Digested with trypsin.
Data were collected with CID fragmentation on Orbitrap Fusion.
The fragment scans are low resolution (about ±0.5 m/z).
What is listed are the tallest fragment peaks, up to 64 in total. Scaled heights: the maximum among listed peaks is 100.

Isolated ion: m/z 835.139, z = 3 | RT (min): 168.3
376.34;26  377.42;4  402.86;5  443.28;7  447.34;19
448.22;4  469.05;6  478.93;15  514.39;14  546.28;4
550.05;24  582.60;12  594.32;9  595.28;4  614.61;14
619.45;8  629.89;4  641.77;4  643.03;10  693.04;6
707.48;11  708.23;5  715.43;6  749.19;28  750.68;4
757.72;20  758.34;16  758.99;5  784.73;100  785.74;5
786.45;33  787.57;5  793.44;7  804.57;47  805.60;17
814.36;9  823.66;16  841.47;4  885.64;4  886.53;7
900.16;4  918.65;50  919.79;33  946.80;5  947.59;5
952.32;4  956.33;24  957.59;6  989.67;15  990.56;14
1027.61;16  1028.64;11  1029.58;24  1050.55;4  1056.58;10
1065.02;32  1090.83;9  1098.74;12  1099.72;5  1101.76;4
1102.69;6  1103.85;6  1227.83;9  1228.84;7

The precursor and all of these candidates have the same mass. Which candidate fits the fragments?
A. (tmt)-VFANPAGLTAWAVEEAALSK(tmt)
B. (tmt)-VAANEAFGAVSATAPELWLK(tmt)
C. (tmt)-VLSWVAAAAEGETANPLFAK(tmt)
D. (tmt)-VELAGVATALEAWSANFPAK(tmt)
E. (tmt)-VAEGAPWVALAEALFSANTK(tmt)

C

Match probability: 0.99
Assignments:
y1	376.34
y2	447.34
y3	594.32
y4	707.48
y5	804.57
y5^2	402.86
y6	918.65
y7	989.67
y8	1090.83
b4	715.43
b6	885.64
b7^2	478.93
b8	1027.61
b8^2	514.39
b9	1098.74
b9^2	550.05
b10	1227.83
b10^2	614.61
b11^2	643.03
b13^2	758.34
b14^2	793.44
b19^2	1065.02
b13-H2O^2	749.19
b14-H2O^2	784.73
b15-H2O^2	841.47
y1+i	377.42
y2+i	448.22
y3+i	595.28
y5+i	805.60
y6+i	919.79
b8+i	1028.64
b9+i	1099.72
b10+i	1228.84